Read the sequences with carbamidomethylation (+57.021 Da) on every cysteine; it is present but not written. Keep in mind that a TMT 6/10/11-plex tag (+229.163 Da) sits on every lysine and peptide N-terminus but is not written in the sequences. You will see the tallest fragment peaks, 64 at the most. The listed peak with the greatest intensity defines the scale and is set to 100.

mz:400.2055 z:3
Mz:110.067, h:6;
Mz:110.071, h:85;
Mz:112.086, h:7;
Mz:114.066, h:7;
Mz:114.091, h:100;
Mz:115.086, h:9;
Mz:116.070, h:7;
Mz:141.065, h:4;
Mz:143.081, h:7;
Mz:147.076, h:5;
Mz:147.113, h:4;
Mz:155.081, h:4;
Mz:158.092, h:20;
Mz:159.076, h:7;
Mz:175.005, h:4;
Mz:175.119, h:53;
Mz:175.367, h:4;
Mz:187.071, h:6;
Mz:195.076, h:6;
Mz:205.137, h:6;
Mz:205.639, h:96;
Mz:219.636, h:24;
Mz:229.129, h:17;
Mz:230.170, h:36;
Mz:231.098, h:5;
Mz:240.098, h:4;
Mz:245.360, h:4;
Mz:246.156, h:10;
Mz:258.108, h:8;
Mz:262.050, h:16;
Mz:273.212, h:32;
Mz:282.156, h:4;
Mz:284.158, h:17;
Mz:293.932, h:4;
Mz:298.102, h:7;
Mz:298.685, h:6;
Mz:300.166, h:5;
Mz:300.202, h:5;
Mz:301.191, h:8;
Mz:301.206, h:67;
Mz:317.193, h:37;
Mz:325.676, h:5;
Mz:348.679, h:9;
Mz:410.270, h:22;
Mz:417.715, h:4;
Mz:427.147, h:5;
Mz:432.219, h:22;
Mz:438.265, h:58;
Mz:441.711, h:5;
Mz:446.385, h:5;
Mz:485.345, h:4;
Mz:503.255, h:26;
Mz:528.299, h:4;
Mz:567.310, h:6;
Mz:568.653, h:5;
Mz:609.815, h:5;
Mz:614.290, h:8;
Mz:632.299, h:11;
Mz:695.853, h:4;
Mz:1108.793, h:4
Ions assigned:
mz,ion
175.12,y1 +R
246.16,y2 +A
317.19,y3 +A
432.22,y4 +N[Deamidated]
503.26,y5 +A
632.30,y6 +E
301.21,b1 +A
438.27,b2 +H
219.64,b2++
567.31,b3 +E
284.16,b3++
348.68,b4++ +E
441.71,b6++ +AN[Deamidated]
158.09,y1-NH3
229.13,y2-NH3
300.17,y3-NH3
614.29,y6-H2O
273.21,a1
410.27,a2
115.09,internal AA-CO
143.08,internal AA
159.08,internal AN[Deamidated]-CO
187.07,internal AN[Deamidated]
258.11,internal AN[Deamidated]A
110.07,Imm-H
112.09,Imm-R-NH3
230.17,cleaved tag
Top candidate: AHEEAN[Deamidated]AAR (high)
Mods: deamidation on N6
Formula: C46[13C]4H80N15[15N]O18
Error: +0.5 ppm
Intensity explained: 63%
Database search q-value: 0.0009
From protein: U4/U6 small nuclear ribonucleoprotein Prp3 (PRPF3, O43395)
Taxon: Homo sapiens
Stretches of unproven order: none

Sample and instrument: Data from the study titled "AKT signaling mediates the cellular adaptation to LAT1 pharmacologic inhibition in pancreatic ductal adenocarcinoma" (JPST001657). Species of origin: Homo sapiens. Sample conditions: strain: MIA PaCa-2; material: cells. Cleavage enzyme: trypsin. Analysis was carried out on Q Exactive.